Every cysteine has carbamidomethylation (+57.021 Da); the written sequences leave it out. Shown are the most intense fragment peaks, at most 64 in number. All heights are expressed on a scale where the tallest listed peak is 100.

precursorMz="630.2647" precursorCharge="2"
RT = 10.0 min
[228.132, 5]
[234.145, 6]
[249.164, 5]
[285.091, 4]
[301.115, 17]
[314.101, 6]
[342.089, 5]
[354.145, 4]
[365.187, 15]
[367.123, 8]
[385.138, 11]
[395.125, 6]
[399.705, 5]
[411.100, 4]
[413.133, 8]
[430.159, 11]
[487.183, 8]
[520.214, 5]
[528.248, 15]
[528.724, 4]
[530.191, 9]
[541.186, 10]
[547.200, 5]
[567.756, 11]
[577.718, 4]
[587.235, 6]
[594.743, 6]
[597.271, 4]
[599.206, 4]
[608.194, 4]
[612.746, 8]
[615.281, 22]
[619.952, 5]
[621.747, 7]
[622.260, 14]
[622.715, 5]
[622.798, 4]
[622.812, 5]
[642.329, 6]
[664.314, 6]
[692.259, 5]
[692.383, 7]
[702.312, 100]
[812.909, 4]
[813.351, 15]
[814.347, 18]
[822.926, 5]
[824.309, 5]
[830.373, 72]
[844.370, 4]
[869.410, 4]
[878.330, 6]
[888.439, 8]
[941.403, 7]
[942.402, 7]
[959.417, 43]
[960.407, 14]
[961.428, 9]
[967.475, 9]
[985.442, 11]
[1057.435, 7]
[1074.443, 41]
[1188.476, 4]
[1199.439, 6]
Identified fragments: [(234.145, "y2"), (301.115, "b3"), (365.187, "y3"), (413.133, "b4-NH3"), (430.159, "b4"), (528.248, "y4"), (528.724, "y9-H2O²⁺"), (541.186, "b5-NH3"), (594.743, "y10²⁺"), (597.271, "y5-H2O"), (615.281, "y5"), (621.747, "p-NH3²⁺"), (702.312, "y6"), (813.351, "y7-NH3"), (830.373, "y7"), (941.403, "y8-H2O"), (942.402, "y8-H2O isotope"), (959.417, "y8"), (1074.443, "y9"), (1188.476, "y10")]
Candidate peptides:
* ANDEQSSYMSK [confident]
Modifications: none
Error: +1.0 ppm
Intensity explained: 59%
Backbone bonds with an ion: 9 of 10
Neutral mass: 1258.515 Da
Order not shown by the fragments: S10-K11

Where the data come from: Sampled organism(s): Adineta vaga. Sample conditions: material: whole animal soluble protein extract. Digestion enzyme: trypsin. Acquisition instrument: timsTOF Pro.